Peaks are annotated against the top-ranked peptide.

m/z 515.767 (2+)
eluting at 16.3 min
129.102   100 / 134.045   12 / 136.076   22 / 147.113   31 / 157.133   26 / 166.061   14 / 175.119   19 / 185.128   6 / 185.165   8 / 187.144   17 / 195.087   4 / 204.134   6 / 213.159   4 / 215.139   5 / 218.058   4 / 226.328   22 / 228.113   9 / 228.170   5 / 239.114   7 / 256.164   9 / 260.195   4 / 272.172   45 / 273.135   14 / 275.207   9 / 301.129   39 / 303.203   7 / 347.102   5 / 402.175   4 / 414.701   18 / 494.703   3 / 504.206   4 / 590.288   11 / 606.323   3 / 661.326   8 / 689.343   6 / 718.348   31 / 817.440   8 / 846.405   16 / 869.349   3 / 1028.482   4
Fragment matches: y(1) 175.119, y(5) 590.288, y(6) 661.326, y(7) 718.348, y(8) 846.405, b(2) 185.128, y(8)-18^2+ 414.701, a(2) 157.133
Plausible peptides:
1) AIQGAGTQER | secure

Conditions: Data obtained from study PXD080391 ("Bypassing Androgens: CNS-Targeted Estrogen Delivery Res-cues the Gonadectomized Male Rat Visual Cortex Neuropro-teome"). Sample species: Rattus norvegicus. Sample details: strain: Brown Norway; material: visual cortex. Peptides were produced with trypsin as the protease. Instrument | Orbitrap Exploris 480.